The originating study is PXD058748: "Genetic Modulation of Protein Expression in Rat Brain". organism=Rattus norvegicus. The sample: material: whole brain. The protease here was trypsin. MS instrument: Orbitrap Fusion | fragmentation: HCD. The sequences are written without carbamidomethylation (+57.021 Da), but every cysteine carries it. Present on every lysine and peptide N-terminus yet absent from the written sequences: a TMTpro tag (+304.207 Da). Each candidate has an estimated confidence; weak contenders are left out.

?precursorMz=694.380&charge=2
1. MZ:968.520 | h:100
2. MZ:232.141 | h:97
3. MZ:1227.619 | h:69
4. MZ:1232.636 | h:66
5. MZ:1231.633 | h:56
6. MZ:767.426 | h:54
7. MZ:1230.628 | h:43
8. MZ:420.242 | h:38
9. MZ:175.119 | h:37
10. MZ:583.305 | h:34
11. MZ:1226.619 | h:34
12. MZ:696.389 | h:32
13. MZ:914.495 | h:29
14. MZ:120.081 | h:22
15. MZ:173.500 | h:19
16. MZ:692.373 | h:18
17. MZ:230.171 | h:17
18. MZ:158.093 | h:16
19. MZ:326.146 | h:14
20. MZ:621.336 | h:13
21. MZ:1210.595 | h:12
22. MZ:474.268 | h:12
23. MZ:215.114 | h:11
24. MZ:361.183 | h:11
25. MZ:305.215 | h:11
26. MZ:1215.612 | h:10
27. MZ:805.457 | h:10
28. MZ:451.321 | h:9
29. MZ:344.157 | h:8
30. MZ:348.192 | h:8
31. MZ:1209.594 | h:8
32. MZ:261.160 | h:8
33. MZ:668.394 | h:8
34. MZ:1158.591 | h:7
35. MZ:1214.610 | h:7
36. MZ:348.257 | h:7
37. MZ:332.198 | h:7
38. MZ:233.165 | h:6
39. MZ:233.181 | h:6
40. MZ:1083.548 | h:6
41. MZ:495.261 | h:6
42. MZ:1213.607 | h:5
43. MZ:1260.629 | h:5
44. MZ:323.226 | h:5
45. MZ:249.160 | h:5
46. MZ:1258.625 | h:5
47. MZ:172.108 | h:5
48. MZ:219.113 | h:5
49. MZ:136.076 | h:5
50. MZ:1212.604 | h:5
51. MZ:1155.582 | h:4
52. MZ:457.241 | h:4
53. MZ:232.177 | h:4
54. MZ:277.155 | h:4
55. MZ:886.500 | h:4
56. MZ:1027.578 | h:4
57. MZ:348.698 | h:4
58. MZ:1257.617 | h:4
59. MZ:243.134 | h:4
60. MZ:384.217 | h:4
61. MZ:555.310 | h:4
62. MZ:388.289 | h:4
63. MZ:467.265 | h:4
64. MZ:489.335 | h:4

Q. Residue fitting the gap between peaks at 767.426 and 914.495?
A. Between the peaks lies a gap of 147.069, matching phenylalanine (F), for which the residue mass is 147.068.

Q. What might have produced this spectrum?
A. DYIAFIEGR
Certainty: 0.99

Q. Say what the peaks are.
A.
  120.081 Imm-F
  136.076 Imm-Y
  158.093 y1-17
  175.119 y1
  215.114 y2-17
  219.113 AF internal
  232.141 y2
  233.165 FI-28 internal
  243.134 IE internal
  249.160 YI-28 internal
  261.160 FI internal
  277.155 YI internal
  305.215 tag ion
  332.198 IAF internal
  344.157 y3-17
  348.192 YIA internal
  361.183 y3
  420.242 b1
  457.241 y4-17
  474.268 y4
  495.261 YIAF internal
  555.310 a2
  583.305 b2
  621.336 y5
  668.394 a3
  692.373 y6
  696.389 b3
  767.426 b4
  805.457 y7
  886.500 a5
  914.495 b5
  968.520 y8
  1027.578 b6